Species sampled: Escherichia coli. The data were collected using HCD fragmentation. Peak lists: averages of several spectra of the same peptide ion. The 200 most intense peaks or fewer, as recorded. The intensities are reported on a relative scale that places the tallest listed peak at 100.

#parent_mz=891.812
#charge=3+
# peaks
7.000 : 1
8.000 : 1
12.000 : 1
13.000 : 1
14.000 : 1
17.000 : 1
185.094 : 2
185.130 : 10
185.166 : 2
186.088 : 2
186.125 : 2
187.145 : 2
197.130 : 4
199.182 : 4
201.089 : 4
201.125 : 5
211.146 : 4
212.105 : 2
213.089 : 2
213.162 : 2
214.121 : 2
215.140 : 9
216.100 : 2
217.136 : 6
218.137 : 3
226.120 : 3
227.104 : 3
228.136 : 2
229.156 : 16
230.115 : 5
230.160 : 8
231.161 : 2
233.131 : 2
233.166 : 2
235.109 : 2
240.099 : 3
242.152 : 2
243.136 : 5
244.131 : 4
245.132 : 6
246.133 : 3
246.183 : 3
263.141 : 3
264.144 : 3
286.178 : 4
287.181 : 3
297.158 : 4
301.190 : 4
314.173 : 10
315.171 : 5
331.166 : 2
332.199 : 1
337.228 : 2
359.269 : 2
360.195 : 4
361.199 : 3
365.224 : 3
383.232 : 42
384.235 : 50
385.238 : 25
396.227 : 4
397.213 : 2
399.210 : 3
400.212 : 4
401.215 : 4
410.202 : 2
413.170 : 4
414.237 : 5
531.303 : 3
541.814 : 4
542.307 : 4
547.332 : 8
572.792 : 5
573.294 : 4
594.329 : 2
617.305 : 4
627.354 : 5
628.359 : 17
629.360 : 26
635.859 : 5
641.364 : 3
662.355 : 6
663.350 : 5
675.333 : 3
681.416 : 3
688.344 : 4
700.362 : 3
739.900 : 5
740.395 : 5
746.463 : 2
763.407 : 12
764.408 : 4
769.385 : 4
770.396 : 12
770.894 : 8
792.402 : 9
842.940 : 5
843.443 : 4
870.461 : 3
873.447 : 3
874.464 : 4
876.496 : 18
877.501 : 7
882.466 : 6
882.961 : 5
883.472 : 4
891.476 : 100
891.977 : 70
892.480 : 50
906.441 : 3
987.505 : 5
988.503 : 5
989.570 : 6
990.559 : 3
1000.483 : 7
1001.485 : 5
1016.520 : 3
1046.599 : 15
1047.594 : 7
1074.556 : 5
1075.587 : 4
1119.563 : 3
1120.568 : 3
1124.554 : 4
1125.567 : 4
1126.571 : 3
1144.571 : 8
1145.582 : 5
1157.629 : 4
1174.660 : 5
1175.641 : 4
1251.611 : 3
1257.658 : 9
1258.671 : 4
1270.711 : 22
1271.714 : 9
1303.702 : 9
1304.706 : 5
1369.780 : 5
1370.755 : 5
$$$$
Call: IAEMTAAKAEQLIEQGIITDGMIVK, 0.99
PTMs: none
Monoisotopic mass: 2672.4129 Da
Residues the ladder does not order: I1-A2, M4-A6, K8-E10, G21-M22, V24-K25
Labelled peaks: 246.183 -> y2, 359.269 -> y3, 547.332 -> y5, 662.355 -> y6, 763.407 -> y7, 876.496 -> y8, 989.570 -> y9, 1046.599 -> y10, 1174.660 -> y11, 1303.702 -> y12, 185.130 -> b2, 314.173 -> b3, 617.305 -> b6, 688.344 -> b7, 1016.520 -> b10, 1144.571 -> b11, 572.792 -> b11^2+, 1257.658 -> b12, 1370.755 -> b13, 842.940 -> b16^2+, 229.156 -> y2-NH3, 1157.629 -> y11-NH3, 400.212 -> b8-NH3^2+, 286.178 -> a3, 226.120 -> int(TAA-H2O), 244.131 -> int(TAA), 315.171 -> b3 iso1, 573.294 -> b11^2+ iso1, 663.350 -> y6 iso1, 764.408 -> y7 iso1, 843.443 -> b16^2+ iso1, 877.501 -> y8 iso1, 990.559 -> y9 iso1, 1047.594 -> y10 iso1, 1145.582 -> b11 iso1, 1258.671 -> b12 iso1, 1304.706 -> y12 iso1